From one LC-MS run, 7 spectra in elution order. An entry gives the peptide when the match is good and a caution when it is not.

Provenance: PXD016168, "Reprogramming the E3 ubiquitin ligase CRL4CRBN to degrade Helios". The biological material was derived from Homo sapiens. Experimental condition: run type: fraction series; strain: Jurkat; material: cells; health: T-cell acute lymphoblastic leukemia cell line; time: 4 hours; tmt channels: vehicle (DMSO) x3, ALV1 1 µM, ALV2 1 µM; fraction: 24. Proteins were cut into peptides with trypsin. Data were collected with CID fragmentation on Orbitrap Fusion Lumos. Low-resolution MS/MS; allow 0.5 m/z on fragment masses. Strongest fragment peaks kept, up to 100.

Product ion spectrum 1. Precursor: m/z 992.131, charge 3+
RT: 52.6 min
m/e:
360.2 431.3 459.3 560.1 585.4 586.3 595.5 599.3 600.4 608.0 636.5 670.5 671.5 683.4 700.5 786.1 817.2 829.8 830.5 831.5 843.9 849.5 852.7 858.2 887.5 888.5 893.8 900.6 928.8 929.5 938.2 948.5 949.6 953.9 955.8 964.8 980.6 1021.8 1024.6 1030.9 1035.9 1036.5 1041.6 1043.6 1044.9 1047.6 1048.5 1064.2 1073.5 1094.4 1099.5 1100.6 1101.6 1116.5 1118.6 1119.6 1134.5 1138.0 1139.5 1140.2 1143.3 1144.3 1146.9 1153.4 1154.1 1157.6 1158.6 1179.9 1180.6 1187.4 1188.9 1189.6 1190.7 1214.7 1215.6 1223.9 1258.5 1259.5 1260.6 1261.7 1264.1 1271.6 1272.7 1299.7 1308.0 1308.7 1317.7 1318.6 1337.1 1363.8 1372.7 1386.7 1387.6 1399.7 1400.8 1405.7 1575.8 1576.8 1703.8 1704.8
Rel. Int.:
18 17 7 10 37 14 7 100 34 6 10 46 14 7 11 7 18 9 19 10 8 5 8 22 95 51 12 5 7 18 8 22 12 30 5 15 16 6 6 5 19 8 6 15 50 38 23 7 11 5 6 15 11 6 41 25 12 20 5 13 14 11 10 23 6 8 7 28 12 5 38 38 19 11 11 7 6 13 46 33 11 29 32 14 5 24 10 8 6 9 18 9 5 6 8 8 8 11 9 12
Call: [+229.1629]-SAAGS[+79.9663]PPAVAAAGSGNGAGGGGGVGC[+57.0215]APAAGAGR
ID confidence: 0.90
Calculated mass: 2973.3715 Da
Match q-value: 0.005
Matched peaks: 360.2 -> y4, 431.3 -> y5, 459.3 -> b3, 585.4 -> b5-H3PO4, 586.3 -> b5-H3PO4 isotope, 599.3 -> y7, 600.4 -> y7 isotope, 608.0 -> y15++, 636.5 -> y16++, 670.5 -> y8, 671.5 -> y8 isotope, 683.4 -> b5, 700.5 -> y18++, 786.1 -> y20++, 817.2 -> b17++, 829.8 -> y21++, 830.5 -> y9, 831.5 -> y9 isotope, 852.7 -> b18++, 858.2 -> y22++, 887.5 -> y10, 888.5 -> y10 isotope, 893.8 -> y23++, 900.6 -> b20-H2O++, 938.2 -> b21++, 948.5 -> b8, 964.8 -> y25++, 1043.6 -> y12, 1044.9 -> b24++, 1047.6 -> b9, 1048.5 -> b9 isotope, 1064.2 -> b25-H2O++, 1100.6 -> y13, 1101.6 -> y13 isotope, 1118.6 -> b10, 1119.6 -> b10 isotope, 1146.9 -> y29++, 1153.4 -> b26++, 1157.6 -> y14, 1158.6 -> y14 isotope, 1188.9 -> b27++, 1189.6 -> b11, 1190.7 -> b11 isotope, 1214.7 -> y15, 1223.9 -> b29-H3PO4++, 1258.5 -> y31++, 1259.5 -> b30-H3PO4++, 1260.6 -> b12, 1261.7 -> b12 isotope, 1271.6 -> y16, 1272.7 -> b29++, 1299.7 -> b13-H2O, 1317.7 -> b13, 1318.6 -> b13 isotope, 1363.8 -> b15-H3PO4, 1386.7 -> b14-H2O, 1387.6 -> b14-H2O isotope, 1399.7 -> y18, 1400.8 -> b33++, 1575.8 -> b16, 1703.8 -> b18

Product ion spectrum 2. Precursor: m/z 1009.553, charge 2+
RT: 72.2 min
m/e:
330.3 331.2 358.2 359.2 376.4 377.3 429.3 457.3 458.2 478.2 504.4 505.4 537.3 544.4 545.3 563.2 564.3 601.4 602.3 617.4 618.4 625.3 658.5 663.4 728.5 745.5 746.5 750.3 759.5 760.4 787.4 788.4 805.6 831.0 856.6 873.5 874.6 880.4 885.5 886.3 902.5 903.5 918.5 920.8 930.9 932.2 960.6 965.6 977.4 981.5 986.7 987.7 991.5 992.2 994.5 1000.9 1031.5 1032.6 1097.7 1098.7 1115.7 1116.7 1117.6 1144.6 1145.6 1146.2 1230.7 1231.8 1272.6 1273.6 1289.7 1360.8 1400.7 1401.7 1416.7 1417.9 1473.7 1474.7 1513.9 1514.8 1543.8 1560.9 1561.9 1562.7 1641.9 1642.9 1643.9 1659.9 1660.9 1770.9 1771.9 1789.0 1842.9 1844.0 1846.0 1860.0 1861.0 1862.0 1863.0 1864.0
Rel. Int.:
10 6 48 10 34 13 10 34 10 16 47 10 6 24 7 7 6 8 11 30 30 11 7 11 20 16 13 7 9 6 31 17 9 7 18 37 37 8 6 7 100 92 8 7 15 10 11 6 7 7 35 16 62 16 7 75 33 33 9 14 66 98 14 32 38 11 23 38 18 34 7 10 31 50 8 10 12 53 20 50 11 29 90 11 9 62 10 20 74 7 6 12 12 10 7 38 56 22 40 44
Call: [+229.1629]-QVSGGEDEIQQLQK[+229.1629] with an M+1 precursor
ID confidence: 0.99
Calculated mass: 2016.0893 Da
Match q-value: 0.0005
Matched peaks: 330.3 -> a1, 358.2 -> b1, 359.2 -> b1 isotope, 376.4 -> y1, 429.3 -> a2, 457.3 -> b2, 458.2 -> b2 isotope, 504.4 -> y2, 505.4 -> y2 isotope, 544.4 -> b3, 545.3 -> b3 isotope, 601.4 -> b4, 617.4 -> y3, 658.5 -> b5, 728.5 -> y4-NH3 or y11-H2O++, 745.5 -> y4, 759.5 -> a6, 787.4 -> b6, 788.4 -> b6 isotope, 856.6 -> y5-NH3, 873.5 -> y5, 885.5 -> b7-NH3, 902.5 -> b7, 986.7 -> y6, 987.7 -> y6 isotope, 1000.9 -> precursor-NH3++, 1031.5 -> b8, 1097.7 -> y7-H2O, 1098.7 -> y7-NH3, 1115.7 -> y7, 1144.6 -> b9, 1230.7 -> y8, 1272.6 -> b10, 1400.7 -> b11, 1416.7 -> y10, 1473.7 -> y11, 1513.9 -> b12, 1543.8 -> y12-NH3, 1560.9 -> y12, 1641.9 -> b13, 1659.9 -> y13

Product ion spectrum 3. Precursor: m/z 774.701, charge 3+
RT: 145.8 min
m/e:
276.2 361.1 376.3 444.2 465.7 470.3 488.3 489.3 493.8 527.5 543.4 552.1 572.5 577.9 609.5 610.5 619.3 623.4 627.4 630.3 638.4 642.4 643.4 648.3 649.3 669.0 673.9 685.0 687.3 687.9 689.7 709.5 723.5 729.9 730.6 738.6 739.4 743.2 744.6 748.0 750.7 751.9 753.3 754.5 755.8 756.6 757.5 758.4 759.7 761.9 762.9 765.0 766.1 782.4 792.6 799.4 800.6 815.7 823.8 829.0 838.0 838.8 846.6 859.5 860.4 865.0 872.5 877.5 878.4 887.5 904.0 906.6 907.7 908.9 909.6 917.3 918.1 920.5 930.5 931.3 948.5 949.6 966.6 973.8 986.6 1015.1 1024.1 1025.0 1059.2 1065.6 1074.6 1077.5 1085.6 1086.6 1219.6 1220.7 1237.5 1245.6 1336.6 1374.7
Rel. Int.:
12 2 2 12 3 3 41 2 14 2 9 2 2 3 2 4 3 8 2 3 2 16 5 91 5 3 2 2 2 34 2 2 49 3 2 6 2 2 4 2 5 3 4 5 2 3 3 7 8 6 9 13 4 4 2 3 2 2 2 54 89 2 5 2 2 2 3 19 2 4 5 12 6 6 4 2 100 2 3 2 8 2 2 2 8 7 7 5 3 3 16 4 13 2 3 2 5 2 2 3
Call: [+229.1629]-HFIMQ[+0.9840]VVC[+57.0215]EATQC[+57.0215]PDTR
ID confidence: 0.95
Calculated mass: 2321.0805 Da
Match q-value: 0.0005
Matched peaks: 276.2 -> y2, 444.2 -> b5++, 470.3 -> y4-H2O, 488.3 -> y4, 489.3 -> y4 isotope, 493.8 -> b6++, 543.4 -> b7++, 609.5 -> b3-H2O, 619.3 -> y10++, 623.4 -> b8++, 627.4 -> b3, 630.3 -> y5-H2O, 648.3 -> y5, 649.3 -> y5 isotope, 669.0 -> y11++, 687.9 -> b9++, 723.5 -> b10++, 765.0 -> b11-H2O++, 829.0 -> b12-H2O++, 838.0 -> b12++, 877.5 -> y7, 878.4 -> y7 isotope, 887.5 -> b5, 918.1 -> b13++, 930.5 -> y8-H2O, 948.5 -> y8, 949.6 -> y8 isotope, 986.6 -> b6, 1024.1 -> b15++, 1074.6 -> b16++, 1077.5 -> y9, 1085.6 -> b7, 1086.6 -> b7 isotope, 1237.5 -> y10, 1245.6 -> b8, 1336.6 -> y11, 1374.7 -> b9

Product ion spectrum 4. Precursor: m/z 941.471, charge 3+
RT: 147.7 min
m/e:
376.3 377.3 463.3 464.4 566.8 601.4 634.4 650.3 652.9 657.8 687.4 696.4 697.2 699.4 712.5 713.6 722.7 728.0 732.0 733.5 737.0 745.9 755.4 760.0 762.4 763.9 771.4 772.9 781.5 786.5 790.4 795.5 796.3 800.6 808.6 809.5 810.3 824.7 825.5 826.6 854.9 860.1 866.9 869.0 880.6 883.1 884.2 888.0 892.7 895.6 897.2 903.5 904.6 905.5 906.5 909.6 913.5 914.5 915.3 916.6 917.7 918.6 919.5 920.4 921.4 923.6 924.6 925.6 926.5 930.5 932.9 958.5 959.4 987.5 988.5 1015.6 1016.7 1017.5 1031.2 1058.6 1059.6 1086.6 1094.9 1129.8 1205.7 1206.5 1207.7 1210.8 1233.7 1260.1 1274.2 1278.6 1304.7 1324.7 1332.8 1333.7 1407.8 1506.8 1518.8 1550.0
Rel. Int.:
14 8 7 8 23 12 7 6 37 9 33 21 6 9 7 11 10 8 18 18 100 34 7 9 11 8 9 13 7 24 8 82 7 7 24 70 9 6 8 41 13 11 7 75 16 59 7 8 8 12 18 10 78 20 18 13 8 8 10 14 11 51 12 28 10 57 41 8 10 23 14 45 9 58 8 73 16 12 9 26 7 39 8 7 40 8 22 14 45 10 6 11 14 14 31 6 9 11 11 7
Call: unidentified

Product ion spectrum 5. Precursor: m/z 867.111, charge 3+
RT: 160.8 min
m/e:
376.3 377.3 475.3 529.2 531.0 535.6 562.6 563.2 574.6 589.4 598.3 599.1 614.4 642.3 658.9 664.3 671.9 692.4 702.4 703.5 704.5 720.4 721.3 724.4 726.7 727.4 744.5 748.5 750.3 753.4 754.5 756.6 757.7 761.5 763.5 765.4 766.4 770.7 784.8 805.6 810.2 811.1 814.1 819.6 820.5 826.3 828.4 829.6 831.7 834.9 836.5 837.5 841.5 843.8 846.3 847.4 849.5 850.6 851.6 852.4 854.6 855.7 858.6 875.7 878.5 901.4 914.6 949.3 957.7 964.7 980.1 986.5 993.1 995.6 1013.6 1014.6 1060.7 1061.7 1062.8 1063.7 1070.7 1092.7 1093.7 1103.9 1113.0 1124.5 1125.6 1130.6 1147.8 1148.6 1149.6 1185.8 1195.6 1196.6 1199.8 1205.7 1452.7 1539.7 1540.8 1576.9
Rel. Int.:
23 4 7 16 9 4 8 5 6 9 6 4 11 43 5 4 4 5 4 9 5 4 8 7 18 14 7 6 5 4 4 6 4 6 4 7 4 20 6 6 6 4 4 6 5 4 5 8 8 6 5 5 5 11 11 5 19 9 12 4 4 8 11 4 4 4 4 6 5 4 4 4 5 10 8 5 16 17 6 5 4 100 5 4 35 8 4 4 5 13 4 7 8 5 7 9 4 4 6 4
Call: [+229.1629]-Q[+0.9840]SSMTVMEAQESPLFNNVK[+229.1629]
ID confidence: 0.85
Also possible: something else [0.15]
Calculated mass: 2598.3075 Da
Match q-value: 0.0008
Matched peaks: 376.3 -> y1, 377.3 -> y1 isotope, 475.3 -> y2, 531.0 -> y7++, 589.4 -> y3, 598.3 -> b9++, 664.3 -> b4, 703.5 -> y4, 704.5 -> y4 isotope, 726.7 -> b11++, 765.4 -> b5, 766.4 -> b5 isotope, 770.7 -> b12++, 995.6 -> b7, 1060.7 -> y7, 1113.0 -> b18++, 1124.5 -> b8, 1125.6 -> b8 isotope, 1147.8 -> y8, 1195.6 -> b9, 1196.6 -> b9 isotope, 1452.7 -> b11, 1539.7 -> b12

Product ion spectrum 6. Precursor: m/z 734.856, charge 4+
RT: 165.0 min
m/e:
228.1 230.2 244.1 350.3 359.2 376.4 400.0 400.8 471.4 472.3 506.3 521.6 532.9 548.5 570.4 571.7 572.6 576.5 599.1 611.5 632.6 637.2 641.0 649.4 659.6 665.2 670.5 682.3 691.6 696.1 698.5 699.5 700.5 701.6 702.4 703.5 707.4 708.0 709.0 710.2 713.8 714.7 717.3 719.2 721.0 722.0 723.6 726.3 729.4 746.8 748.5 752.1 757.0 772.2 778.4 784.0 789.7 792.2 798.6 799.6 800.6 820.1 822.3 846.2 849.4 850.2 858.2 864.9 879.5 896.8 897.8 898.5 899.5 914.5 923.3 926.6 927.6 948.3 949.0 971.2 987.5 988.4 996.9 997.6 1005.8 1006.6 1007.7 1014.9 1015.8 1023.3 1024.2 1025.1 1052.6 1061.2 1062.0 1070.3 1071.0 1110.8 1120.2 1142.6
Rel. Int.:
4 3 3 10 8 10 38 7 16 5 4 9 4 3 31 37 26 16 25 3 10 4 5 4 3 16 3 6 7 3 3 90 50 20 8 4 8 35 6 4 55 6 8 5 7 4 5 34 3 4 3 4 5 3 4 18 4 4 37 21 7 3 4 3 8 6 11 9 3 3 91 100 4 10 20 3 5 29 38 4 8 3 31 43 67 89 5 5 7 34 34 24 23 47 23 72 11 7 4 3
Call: unassigned

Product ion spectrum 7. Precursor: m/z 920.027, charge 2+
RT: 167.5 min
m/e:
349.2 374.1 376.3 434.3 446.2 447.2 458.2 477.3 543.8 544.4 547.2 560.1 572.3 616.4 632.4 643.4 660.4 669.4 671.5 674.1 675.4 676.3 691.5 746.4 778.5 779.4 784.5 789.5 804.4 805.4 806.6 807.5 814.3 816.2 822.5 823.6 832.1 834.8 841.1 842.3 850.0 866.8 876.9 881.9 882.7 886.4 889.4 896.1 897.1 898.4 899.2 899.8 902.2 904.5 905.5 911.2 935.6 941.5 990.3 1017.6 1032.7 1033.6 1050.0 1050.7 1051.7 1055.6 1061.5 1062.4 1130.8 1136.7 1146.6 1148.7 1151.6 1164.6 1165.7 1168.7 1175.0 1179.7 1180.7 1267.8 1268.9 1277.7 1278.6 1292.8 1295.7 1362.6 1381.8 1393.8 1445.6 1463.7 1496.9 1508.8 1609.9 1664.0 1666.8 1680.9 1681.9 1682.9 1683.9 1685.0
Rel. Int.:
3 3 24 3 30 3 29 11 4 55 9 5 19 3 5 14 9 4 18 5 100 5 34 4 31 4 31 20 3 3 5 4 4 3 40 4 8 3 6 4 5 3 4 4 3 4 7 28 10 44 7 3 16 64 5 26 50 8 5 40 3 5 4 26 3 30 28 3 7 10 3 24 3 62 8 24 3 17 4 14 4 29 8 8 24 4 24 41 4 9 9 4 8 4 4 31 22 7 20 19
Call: [+229.1629]-LDNVINYSFPAK[+229.1629]
ID confidence: 0.99
Calculated mass: 1838.0344 Da
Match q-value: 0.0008
Matched peaks: 376.3 -> y1, 458.2 -> b2, 544.4 -> y3 or a3, 572.3 -> b3, 643.4 -> a4, 671.5 -> b4, 691.5 -> y4 or y10++, 778.5 -> y5, 779.4 -> y5 isotope, 784.5 -> b5, 911.2 -> precursor-H2O++, 941.5 -> y6, 1033.6 -> a7, 1055.6 -> y7, 1061.5 -> b7, 1062.4 -> b7 isotope, 1148.7 -> b8, 1151.6 -> y8-NH3, 1168.7 -> y8, 1267.8 -> y9, 1268.9 -> y9 isotope, 1277.7 -> b9-H2O, 1278.6 -> b9-H2O isotope, 1295.7 -> b9, 1381.8 -> y10, 1463.7 -> b11, 1496.9 -> y11